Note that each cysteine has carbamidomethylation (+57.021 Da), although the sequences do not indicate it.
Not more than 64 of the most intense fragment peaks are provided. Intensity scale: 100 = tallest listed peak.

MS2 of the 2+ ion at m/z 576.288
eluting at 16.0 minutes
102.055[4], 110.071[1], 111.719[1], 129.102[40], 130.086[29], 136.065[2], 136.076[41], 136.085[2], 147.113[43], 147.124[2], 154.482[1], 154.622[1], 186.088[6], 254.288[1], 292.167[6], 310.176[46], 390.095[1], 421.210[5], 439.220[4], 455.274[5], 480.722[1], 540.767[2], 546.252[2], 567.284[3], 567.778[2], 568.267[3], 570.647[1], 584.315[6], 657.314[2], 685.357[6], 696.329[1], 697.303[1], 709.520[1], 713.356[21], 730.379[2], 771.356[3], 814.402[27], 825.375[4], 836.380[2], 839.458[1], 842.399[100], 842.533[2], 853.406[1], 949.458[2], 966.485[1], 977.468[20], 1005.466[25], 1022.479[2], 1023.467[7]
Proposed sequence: ANLREEEYK
Estimated confidence: confident
Modifications: none | Theoretical neutral mass: 1150.5619 Da | Cleavages seen: 8 of 8 | Residues the ladder does not order: none
Interpreted peaks: imm E = 102.055 | y1-H2O = 129.102 | y1-NH3 = 130.086 | imm Y = 136.076 | y1 = 147.113 | b2 = 186.088 | y2-H2O = 292.167 | y2 = 310.176 | y3-H2O = 421.210 | y3 = 439.220 | b4 = 455.274 | y8(2+) = 540.767 | prec-H2O(2+) = 567.284 | prec-NH3(2+) = 567.778 | y4 = 568.267 | b5 = 584.315 | b6-NH3 = 696.329 | y5 = 697.303 | b6 = 713.356 | a7 = 814.402 | b7-NH3 = 825.375 | y6-NH3 = 836.380 | b7 = 842.399 | y6 = 853.406 | y7-NH3 = 949.458 | y7 = 966.485 | a8 = 977.468 | b8 = 1005.466

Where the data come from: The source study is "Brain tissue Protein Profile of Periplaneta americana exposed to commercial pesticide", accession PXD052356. The biological material was derived from Periplaneta americana. Conditions of this sample: material: brain tissue; treatment: commercial pesticide (Laxman Rekha). Enzyme: trypsin. Spectra were acquired by HCD fragmentation; the instrument was Q Exactive.